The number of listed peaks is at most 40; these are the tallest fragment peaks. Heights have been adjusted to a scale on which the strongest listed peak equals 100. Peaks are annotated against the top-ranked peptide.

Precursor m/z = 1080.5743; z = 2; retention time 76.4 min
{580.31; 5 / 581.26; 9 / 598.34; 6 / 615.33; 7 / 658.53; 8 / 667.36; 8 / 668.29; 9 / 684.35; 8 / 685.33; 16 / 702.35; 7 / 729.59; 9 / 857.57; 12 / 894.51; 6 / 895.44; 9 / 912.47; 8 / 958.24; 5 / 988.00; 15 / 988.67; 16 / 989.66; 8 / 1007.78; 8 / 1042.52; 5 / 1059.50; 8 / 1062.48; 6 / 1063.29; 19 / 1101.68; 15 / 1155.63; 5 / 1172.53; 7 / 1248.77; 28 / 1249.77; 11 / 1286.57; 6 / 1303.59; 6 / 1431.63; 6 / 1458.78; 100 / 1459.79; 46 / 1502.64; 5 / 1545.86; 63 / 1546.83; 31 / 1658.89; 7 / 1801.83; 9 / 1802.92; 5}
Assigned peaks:
- y6, 658.53
- y7, 729.59
- y8, 857.57
- y9, 988.67
- y10, 1101.68
- y11, 1248.77
- y13, 1458.78
- y14, 1545.86
- y15, 1658.89
- y18^2+, 988.00
- b6, 615.33
- b7, 702.35
- b9, 912.47
- b10, 1059.50
- b11, 1172.53
- b12, 1303.59
- b13, 1431.63
- b14, 1502.64
- b17, 1801.83
- b6-NH3, 598.34
- b7-H2O, 684.35
- b7-NH3, 685.33
- b9-H2O, 894.51
- b9-NH3, 895.44
- b10-NH3, 1042.52
- b11-NH3, 1155.63
- b12-NH3, 1286.57
- y9 isotope, 989.66
- y11 isotope, 1249.77
- y13 isotope, 1459.79
- y14 isotope, 1546.83
- b17 isotope, 1802.92
Putative IDs:
  ADNNSLSPIFLMQAGEILVK, confident
Modified residues: none
Mass error: +2.0 ppm
Share of listed intensity explained: 88%
Bond coverage: 11 of 19
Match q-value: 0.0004
Order not fixed by the main ion series: A1-D2, N3-S5, P8-I9, G15-I17, L18-K20

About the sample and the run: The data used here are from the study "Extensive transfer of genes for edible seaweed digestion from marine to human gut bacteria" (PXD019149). Species: Bacteroides thetaiotaomicron. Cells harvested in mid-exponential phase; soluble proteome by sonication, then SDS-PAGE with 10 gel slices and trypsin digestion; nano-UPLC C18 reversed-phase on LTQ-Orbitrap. Sample conditions: strain: 3731. Digestion: trypsin. Acquisition details: instrument LTQ Orbitrap Classic, fragmentation CID. Fragment tolerance: 0.5 m/z.